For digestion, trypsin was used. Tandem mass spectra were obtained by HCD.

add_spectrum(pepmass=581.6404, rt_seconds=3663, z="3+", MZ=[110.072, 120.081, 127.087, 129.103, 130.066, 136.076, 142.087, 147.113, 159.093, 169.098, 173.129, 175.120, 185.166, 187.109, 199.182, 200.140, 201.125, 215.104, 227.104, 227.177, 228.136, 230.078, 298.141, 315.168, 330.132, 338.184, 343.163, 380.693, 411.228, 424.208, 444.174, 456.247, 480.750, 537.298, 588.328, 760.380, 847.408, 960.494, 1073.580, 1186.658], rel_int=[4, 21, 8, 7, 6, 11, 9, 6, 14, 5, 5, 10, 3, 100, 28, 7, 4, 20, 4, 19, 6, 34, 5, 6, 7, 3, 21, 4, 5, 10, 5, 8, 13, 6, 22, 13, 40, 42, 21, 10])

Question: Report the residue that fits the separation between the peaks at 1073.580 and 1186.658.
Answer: Gap 113.078: leucine or isoleucine (L/I), residue mass 113.084.

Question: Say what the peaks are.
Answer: y1 (175.120); y2 (338.184); y4 (588.328); y6 (760.380); y6++ (380.693); y7 (847.408); y7++ (424.208); y8 (960.494); y8++ (480.750); y9 (1073.580); y9++ (537.298); y10 (1186.658); b2 (215.104); b3 (330.132); b4 (444.174); a2 (187.109); int. LS-CO (173.129); int. IL-CO (199.182); int. NI-CO (200.140); int. LS (201.125); int. IL (227.177); int. NI (228.136); int. DN (230.078); int. DNI (343.163); int. DNIL (456.247); imm(H) (110.072); imm(Y) (136.076)

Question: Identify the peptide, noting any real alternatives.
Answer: DVDNILILSGDHLYR 0.99